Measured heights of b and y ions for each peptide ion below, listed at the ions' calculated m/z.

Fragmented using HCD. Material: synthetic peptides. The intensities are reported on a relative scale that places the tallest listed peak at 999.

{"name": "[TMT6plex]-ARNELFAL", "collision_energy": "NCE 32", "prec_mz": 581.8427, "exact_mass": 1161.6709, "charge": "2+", "mz_array": [480.777,516.295,350.701,407.243,203.139,960.546,813.478,700.394,132.102,1031.583,350.207,301.207,457.308,571.351,862.478], "intensity_array": [999,919,559,340,280,270,260,190,170,100,60,30,30,20,20], "label": ["b6²⁺","b7²⁺","b4²⁺","b5²⁺","y2","b6","b5","b4","y1","b7","y3","b1","b2","b3","y7"]}

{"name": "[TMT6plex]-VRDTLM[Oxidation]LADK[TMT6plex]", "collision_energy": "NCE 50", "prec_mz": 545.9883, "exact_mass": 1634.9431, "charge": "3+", "mz_array": [376.276,300.687,562.340,491.303,329.239,351.211,243.174,407.753,675.424,814.498,701.414,600.367,485.340,481.271,1260.682], "intensity_array": [999,583,500,385,323,250,229,146,146,135,125,104,83,42,21], "label": ["y1","b3²⁺","y3","y2","b1","b4²⁺","b2²⁺","b5²⁺","y4","b5","b4","b3","b2","b6²⁺","b9"]}

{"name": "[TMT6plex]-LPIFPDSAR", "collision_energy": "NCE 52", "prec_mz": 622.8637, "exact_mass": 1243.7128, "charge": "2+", "mz_array": [175.119,333.188,343.254,440.307,553.391,246.156,545.268,902.473,692.336,448.215,700.460,805.420], "intensity_array": [999,899,679,140,140,120,100,60,50,30,20,10], "label": ["y1","y3","b1","b2","b3","y2","y5","y8","y6","y4","b4","y7"]}

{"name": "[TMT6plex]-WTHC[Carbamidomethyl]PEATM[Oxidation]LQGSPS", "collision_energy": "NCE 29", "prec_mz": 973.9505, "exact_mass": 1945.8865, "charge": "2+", "mz_array": [203.103,680.305,814.387,736.847,800.876,872.903,829.387,654.356,1111.519,606.787,1040.482,556.263,1212.567,517.297,1472.686,475.215,290.135,416.250,1359.602,588.299], "intensity_array": [999,979,719,659,500,450,440,350,260,250,240,220,160,120,110,100,80,80,70,60], "label": ["y2","b9²⁺","b4","b10²⁺","b11²⁺","b13²⁺","b12²⁺","b3","b7","b8²⁺","b6","b7²⁺","b8","b2","b10","y5","y3","b1","b9","y6"]}